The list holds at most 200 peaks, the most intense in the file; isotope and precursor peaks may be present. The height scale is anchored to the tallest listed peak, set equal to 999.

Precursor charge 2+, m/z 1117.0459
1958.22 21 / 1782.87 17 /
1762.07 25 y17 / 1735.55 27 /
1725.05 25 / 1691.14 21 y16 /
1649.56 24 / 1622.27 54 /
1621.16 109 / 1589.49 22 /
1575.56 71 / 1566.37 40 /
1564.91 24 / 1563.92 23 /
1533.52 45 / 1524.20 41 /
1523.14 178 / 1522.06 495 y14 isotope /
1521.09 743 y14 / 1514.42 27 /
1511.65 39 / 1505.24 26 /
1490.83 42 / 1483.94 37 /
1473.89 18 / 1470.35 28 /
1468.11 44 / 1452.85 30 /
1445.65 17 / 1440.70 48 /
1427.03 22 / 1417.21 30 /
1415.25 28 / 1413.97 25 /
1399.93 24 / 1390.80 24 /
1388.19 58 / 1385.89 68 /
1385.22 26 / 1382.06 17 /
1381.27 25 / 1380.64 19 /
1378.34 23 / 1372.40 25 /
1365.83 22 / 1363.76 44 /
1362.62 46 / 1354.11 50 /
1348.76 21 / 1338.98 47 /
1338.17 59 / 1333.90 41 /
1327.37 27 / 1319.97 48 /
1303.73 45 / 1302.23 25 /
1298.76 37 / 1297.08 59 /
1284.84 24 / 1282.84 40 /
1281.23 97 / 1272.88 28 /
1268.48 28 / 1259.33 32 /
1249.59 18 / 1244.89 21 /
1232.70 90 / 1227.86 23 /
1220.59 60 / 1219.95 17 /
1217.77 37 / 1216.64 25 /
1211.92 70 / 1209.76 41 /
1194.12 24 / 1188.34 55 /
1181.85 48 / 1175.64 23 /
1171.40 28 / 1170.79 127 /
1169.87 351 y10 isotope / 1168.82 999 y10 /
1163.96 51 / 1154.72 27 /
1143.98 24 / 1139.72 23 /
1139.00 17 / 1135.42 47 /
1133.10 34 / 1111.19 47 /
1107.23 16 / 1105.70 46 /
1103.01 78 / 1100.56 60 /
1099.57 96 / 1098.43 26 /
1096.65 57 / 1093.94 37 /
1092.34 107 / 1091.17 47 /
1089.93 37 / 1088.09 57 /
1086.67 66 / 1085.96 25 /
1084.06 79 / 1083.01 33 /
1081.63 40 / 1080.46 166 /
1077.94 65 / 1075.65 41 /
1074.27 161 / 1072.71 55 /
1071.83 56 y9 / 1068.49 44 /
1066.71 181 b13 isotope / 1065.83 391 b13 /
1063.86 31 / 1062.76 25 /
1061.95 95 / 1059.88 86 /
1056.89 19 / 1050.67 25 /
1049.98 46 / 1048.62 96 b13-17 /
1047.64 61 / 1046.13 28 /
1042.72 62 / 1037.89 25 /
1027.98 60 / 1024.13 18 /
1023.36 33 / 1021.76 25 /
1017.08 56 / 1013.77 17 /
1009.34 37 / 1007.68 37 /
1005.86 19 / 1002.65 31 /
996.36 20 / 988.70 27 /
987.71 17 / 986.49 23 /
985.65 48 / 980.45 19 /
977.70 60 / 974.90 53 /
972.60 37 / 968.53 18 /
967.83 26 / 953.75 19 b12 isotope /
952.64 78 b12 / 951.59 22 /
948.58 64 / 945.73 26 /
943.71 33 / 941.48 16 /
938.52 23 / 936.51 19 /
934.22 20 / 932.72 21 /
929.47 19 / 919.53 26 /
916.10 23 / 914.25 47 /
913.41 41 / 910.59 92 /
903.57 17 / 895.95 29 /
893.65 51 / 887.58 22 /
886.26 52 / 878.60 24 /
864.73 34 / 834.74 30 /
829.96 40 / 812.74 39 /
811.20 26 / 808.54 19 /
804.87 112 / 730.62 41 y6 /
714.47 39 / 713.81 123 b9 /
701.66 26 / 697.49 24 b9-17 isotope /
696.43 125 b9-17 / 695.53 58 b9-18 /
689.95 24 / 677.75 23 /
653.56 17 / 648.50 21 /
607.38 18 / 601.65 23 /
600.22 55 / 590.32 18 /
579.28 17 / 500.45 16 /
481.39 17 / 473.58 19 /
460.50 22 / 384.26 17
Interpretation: GGDNGAAAVPAAIPPEDLQNEAR, probability 0.90
Mods: none; Precursor mass error: +0.1 ppm; Intensity explained: 34%; Bond coverage: 7 of 22; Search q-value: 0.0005; Measured neutral mass: 2232.077 Da

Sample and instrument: Sample source (organism): Selaginella moellendorffii. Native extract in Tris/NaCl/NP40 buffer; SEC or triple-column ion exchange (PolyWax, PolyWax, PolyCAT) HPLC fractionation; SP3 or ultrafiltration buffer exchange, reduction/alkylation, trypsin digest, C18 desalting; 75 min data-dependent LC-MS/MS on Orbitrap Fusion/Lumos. Sample details: run type: fraction series; material: green tissue; extract: native protein extract, size exclusion chromatography; fraction: SEC fraction 06. The proteins had been digested by trypsin. Spectrometer: Orbitrap Fusion Lumos. The fragment scans are low resolution (about ±0.5 m/z).